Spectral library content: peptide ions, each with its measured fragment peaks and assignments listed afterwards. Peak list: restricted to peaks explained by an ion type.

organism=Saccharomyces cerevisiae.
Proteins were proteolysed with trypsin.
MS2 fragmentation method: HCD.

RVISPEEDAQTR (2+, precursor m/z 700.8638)
101.0714 | 7 "Imm-Q"
112.0874 | 8 "Imm-R-NH3"
157.1096 | 17 "y1-H2O"
158.0932 | 5 "y1-NH3"
175.1197 | 29 "y1"
185.1656 | 9 "VI-CO internal"
213.1607 | 8 "VI internal"
239.1505 | 6 "b2-NH3"
256.1767 | 4 "b2"
259.1405 | 13 "y2-NH3"
276.1689 | 3 "y2"
369.2620 | 8 "b3"
456.2934 | 12 "b4"
471.1708 | 5 "PEED internal"
475.2640 | 87 "y4"
590.2918 | 11 "y5"
682.3911 | 16 "b6"
691.8571 | 17 "prec-H2O^2"
692.3505 | 100 "prec-NH3^2"
719.3351 | 11 "y6"
811.4299 | 14 "b7"
909.4309 | 11 "b8-NH3"
926.4601 | 79 "b8"
945.4266 | 19 "y8"
997.4927 | 13 "b9"
1032.4677 | 17 "y9"
1125.5612 | 12 "b10"
1145.5433 | 19 "y10"
1226.6073 | 10 "b11"
1244.6173 | 28 "y11"
Match confidence: confident

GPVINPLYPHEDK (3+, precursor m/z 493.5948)
102.0557 | 15 "Imm-E"
110.0718 | 29 "Imm-H"
127.0871 | 77 "a2"
129.1029 | 70 "y1-H2O"
130.0869 | 32 "y1-NH3"
136.0763 | 100 "Imm-Y"
147.1135 | 33 "y1"
155.0822 | 85 "b2"
169.1347 | 13 "PV-CO internal"
183.1496 | 36 "PL-CO internal"
185.1663 | 21 "VI-CO internal"
197.1304 | 14 "PV internal"
200.1407 | 14 "IN-CO internal"
211.1460 | 23 "PL internal"
213.1619 | 8 "VI internal"
226.1573 | 14 "a3"
228.1365 | 16 "IN internal"
235.1201 | 16 "PH internal"
254.1514 | 28 "b3"
262.1425 | 9 "y2"
313.1539 | 8 "y5^2"
325.1904 | 12 "INP internal"
373.1729 | 10 "y3-H2O"
391.1868 | 10 "y3"
479.1930 | 10 "PHED internal"
481.2820 | 19 "b5"
499.7517 | 17 "y8^2"
528.2404 | 33 "y4"
578.3381 | 9 "b6"
625.2969 | 75 "y5"
788.3563 | 35 "y6"
901.4406 | 15 "y7"
998.4945 | 25 "y8"
Match confidence: confident

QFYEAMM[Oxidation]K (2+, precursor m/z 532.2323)
101.0714 | 30 "a1"
101.1081 | 5 "Imm-K"
102.0552 | 18 "Imm-E"
104.0531 | 5 "Imm-M"
120.0813 | 26 "Imm-F"
129.1028 | 94 "y1-H2O"
130.0869 | 24 "y1-NH3"
136.0763 | 100 "Imm-Y"
147.1134 | 40 "y1"
230.1522 | 9 "y2-CH4SO"
248.1420 | 10 "a2"
294.1518 | 12 "y2"
364.1536 | 7 "YEA internal"
425.1899 | 6 "y3"
432.2306 | 13 "y4-CH4SO"
496.2273 | 12 "y4"
550.2349 | 5 "b4-H2O"
561.2758 | 10 "y5-CH4SO"
621.2697 | 14 "b5-H2O"
622.2583 | 6 "b5-NH3"
625.2750 | 8 "y5"
724.3322 | 13 "y6-CH4SO"
Match confidence: probable